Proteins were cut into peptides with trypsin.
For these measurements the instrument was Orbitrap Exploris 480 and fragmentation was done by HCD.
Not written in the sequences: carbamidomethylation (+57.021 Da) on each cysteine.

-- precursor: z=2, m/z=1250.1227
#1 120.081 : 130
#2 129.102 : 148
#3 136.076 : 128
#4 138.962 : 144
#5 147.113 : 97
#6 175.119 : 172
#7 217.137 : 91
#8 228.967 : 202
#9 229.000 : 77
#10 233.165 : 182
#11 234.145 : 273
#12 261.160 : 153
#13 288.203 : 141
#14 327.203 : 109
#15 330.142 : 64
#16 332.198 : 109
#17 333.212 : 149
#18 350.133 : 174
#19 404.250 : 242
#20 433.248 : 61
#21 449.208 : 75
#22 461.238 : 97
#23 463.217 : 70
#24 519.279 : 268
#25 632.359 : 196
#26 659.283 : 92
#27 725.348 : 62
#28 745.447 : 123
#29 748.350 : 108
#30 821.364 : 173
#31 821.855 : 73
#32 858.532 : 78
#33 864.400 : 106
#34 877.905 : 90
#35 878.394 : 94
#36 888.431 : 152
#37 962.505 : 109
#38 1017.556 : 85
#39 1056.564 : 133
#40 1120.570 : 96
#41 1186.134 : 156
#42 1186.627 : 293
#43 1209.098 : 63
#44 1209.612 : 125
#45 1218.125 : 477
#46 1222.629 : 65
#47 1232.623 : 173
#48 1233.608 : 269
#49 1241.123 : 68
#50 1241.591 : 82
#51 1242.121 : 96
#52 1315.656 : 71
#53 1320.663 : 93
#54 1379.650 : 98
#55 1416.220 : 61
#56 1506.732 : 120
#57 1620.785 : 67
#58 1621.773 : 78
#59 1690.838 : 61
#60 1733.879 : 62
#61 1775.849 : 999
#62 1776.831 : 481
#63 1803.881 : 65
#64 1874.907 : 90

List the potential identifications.
FIAESEAEM(+15.99)NKIM(+15.99)DIIIDAVSK, high, 99%

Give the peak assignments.
imm F at 120.081, y1-H2O at 129.102, y1 at 147.113, a2 at 233.165, y2 at 234.145, b2 at 261.160, b3 at 332.198, y3 at 333.212, y4 at 404.250, a4 at 433.248, b4 at 461.238, y5 at 519.279, y6 at 632.359, y7 at 745.447, b7 at 748.350, b14 2+ at 821.364, y8 at 858.532, b15 2+ at 877.905, parent-CH4SO 2+ at 1218.125, parent-H2O 2+ at 1241.123, parent-NH3 2+ at 1241.591, b12-CH4SO at 1315.656, b12 at 1379.650, y15-H2O at 1733.879, b16-CH4SO at 1803.881